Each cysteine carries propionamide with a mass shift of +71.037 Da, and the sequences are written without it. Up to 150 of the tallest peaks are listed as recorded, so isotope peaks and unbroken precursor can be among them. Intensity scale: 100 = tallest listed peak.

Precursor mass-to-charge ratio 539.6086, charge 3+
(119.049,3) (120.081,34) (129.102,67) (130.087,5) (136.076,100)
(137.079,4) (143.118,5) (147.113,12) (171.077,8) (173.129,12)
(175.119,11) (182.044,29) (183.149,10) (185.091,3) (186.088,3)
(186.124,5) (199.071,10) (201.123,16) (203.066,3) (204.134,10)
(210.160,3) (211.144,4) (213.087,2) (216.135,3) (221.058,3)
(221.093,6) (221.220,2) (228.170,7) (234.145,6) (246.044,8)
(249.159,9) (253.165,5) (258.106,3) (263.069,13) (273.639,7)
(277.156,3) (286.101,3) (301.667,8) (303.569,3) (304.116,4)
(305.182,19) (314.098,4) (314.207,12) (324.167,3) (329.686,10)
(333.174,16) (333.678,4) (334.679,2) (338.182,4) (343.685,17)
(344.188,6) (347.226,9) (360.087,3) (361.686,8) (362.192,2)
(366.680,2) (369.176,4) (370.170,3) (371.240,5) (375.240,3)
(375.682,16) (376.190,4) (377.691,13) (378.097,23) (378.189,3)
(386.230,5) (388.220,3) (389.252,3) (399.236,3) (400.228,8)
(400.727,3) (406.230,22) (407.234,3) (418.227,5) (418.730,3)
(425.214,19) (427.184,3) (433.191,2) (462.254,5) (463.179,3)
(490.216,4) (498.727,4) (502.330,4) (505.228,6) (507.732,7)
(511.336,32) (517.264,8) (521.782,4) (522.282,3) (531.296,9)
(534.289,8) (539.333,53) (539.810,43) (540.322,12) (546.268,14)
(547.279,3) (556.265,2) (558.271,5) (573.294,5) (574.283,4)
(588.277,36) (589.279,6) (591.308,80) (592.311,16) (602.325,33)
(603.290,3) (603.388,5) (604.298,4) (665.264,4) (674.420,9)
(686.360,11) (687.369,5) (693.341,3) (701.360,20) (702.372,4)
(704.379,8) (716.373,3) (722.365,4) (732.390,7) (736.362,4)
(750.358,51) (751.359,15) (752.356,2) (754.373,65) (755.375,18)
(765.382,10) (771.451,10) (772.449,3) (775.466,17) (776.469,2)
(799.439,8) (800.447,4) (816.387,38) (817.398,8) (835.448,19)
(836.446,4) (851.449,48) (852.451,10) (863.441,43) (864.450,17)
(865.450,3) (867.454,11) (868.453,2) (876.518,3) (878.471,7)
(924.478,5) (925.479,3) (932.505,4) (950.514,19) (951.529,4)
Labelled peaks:
147.113 y1 +K
204.134 y2 +G
305.182 y3 +T
406.230 y4 +T
534.289 y5 +Q
591.308 y6 +G
754.373 y7 +Y
377.691 y7 2+
867.454 y8 +L
924.478 y9 +G
399.236 b3 +LRE
546.268 b4 +M(ox)
273.639 b4 2+
693.341 b5 +F
750.358 b6 +G
375.682 b6 2+
863.441 b7 +L
129.102 y1-H2O
130.087 y1-NH3
186.124 y2-H2O
388.220 y4-H2O
517.264 y5-NH3
573.294 y6-H2O
574.283 y6-NH3
736.362 y7-H2O
369.176 y7-NH3 2+
253.165 b2-NH3
686.360 b6-CH4SO
366.680 b6-H2O 2+
371.240 a3
722.365 a6
835.448 a7
186.088 GQ internal
221.093 YG internal
249.159 LY-CO internal
277.156 LY internal
120.081 F immonium
136.076 Y immonium
137.079 Y immonium iso1
407.234 y4 iso1
592.311 y6 iso1
687.369 b6-CH4SO iso1
751.359 b6 iso1
752.356 b6 iso2
755.375 y7 iso1
836.446 a7 iso1
864.450 b7 iso1
865.450 b7 iso2
868.453 y8 iso1
925.479 y9 iso1
Match: LREM(ox)FGLYGQTTGK
Confidence: 0.99
Lower-ranked matches: none
Elemental formula: C71H113N19O22S
Precursor error: +0.7 ppm
Bond coverage: 11 of 13
Source protein: Small COPII coat GTPase SAR1B (SAR1B, Q3T0T7)
Order not shown by the fragments: L1-E3
Likely also present: DM(ox)DLYSYR (2+), giving y1 175.119, b2 263.069, y2 338.182, b3 378.097, y3 425.214, y4 588.277, y5 701.360, y6 816.387

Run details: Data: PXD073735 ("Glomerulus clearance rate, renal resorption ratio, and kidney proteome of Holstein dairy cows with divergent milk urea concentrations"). Sample: Bos taurus. Sample details: strain: German Holstein; material: kidney cortex and medulla; medium: total mixed ration, 15% crude protein. Digested with trypsin. Measurements were performed with Q Exactive HF as the instrument.